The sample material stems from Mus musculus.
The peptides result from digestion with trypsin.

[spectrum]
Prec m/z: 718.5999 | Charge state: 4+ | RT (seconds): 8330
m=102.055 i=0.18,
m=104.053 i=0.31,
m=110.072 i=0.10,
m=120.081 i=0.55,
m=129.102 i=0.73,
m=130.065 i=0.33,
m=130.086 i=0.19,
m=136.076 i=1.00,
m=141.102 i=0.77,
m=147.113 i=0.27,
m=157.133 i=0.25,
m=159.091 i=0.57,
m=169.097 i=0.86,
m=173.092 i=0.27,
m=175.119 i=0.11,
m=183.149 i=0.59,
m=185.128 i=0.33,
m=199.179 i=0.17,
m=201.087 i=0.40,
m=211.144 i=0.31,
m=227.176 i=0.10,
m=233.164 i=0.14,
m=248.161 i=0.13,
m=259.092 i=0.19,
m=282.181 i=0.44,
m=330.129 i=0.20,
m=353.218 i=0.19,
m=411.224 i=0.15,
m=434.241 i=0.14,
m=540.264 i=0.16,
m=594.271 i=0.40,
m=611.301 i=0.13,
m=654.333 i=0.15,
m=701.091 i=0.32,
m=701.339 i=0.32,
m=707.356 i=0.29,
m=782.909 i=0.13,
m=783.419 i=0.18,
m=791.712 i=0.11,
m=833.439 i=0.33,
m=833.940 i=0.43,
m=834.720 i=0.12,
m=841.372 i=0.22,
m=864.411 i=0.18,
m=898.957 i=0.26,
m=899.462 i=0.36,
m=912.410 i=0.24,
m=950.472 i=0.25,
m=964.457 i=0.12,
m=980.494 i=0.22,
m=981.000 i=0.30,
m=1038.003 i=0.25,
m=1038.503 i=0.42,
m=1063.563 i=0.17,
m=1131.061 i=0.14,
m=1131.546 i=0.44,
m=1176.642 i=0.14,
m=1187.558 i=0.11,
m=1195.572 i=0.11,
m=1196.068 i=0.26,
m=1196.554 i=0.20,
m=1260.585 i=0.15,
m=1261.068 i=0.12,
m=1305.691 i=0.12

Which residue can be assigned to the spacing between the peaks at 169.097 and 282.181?
Between the peaks lies a gap of 113.084, matching leucine or isoleucine (L/I), for which the residue mass is 113.084.

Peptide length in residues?
23 residues long.

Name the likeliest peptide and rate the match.
APLAEEWDYMTMKELLDKIC[Carbamidomethyl]WTK 99%

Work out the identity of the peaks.
136.076,Y immonium
169.097,b2
141.102,a2
129.102,y1-18
183.149,internal PL-28
159.091,W immonium
282.181,b3
833.940,y13^2+i
1038.503,y16^2+i
594.271,y4
201.087,internal AE
899.462,y14^2+i
185.128,internal LA
833.439,y13^2
211.144,internal PL
104.053,M immonium
981.000,y15^2+i
707.356,y5
173.092,internal AE-28
147.113,y1
1196.068,y18^2+i
898.957,y14^2
1038.003,y16^2
950.472,y7
157.133,internal LA-28
912.410,b8
980.494,y15^2
330.129,internal AEE
259.092,internal EE
130.086,y1-17
353.218,b4
102.055,E immonium
1063.563,y8
199.179,internal LL-28
540.264,internal PLAEE
411.224,internal PLAE
434.241,y3
1176.642,y9
248.161,y2
611.301,b6
782.909,y12^2
1305.691,y10
1195.572,y18^2
227.176,internal LL

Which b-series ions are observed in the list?
b2, b3, b4, b6 and b8.

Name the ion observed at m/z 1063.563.
m/z 1063.563 is y8: the last 8 residues (LDKICWTK), charge 1+.

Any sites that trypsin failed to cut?
The chain stayed uncut after K13 and K18, which makes 2.